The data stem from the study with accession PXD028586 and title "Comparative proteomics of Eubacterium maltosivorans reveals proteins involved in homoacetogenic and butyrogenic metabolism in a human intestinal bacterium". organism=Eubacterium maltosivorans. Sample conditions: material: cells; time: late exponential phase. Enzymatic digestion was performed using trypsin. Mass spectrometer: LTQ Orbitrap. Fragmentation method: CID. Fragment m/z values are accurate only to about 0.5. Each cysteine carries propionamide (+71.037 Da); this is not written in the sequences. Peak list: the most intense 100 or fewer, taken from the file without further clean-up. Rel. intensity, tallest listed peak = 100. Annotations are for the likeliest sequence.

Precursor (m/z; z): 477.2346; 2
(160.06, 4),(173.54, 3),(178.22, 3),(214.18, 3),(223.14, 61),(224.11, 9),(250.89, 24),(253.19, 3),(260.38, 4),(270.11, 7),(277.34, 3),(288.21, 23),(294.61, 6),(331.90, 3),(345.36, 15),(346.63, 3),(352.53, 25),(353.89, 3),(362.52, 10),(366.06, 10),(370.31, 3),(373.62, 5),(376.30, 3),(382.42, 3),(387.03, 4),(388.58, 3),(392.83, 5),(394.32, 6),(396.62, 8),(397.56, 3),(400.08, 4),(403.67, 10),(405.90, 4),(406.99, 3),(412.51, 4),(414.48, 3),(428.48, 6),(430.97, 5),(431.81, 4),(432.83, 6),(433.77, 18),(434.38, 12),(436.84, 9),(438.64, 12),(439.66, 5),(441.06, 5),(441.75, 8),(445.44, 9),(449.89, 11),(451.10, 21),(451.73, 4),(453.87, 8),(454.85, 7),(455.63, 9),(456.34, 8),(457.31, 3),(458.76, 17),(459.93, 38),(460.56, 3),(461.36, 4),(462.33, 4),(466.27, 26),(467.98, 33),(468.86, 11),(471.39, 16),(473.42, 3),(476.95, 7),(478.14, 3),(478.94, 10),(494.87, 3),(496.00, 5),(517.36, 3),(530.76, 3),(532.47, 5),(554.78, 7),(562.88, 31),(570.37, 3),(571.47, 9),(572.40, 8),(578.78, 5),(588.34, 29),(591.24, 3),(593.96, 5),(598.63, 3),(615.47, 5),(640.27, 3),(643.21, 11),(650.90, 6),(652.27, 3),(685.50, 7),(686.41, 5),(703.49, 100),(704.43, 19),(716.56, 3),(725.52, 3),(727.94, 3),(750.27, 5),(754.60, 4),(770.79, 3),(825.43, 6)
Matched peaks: 588.34 is y5 | 703.49 is y6 +D | 433.77 is y7++ +Y | 250.89 is b2 +SY | 366.06 is b3 +D | 750.27 is b6 +DLR | 456.34 is y4-NH3 | 223.14 is a2 | 467.98 is p-H2O++ | 457.31 is y4-NH3 isotope | 704.43 is y6 isotope
Candidate peptides:
1. SYDDLRGK	0.98
Monoisotopic mass: 952.4614 Da
Mass error: -7.1 ppm
Explained intensity: 33%
Bond coverage: 4 of 7
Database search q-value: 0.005
Protein match: Glutamine ABC transporter substrate-binding protein (CPZ25_009665, A0A2A5TCN8)
Residues the ladder does not order: D4-R6, G7-K8